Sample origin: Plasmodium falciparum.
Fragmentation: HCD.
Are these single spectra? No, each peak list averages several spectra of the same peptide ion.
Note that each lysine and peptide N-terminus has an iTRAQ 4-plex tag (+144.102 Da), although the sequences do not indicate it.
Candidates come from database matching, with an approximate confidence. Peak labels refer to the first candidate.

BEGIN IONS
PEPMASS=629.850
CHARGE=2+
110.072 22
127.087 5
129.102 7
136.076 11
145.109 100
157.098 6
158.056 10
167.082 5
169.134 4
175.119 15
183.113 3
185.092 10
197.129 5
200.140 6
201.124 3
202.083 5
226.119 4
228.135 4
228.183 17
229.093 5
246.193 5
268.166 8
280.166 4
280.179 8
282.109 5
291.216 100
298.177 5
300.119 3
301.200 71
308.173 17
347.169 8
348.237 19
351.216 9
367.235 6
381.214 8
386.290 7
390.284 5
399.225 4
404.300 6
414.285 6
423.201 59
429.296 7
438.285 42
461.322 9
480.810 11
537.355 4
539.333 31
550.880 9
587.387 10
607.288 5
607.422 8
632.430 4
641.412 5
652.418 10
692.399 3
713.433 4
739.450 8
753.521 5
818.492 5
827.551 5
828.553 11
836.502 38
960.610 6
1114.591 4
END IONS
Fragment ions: 291.216 [y(1)] | 438.285 [y(2)] | 539.333 [y(3)] | 652.418 [y(4)] | 739.450 [y(5)] | 836.502 [y(6)] | 308.173 [b(1)] | 423.201 [b(2)] | 607.288 [b(4)] | 818.492 [y(6)-18] | 280.179 [a(1)] | 280.166 [int. PSL-18] | 282.109 [int. DPS-18] | 298.177 [int. PSL] | 300.119 [int. DPS] | 399.225 [int. PSLT] | 136.076 [immonium Y] | 145.109 [whole tag]
Interpretation: YDPSLTFK
Chance of being right: 99%
Runners-up: nothing close
Modifications: only the fixed ones; Formula: C54[13C]6H91N11[15N]2O16; Cleavages seen: 7 of 7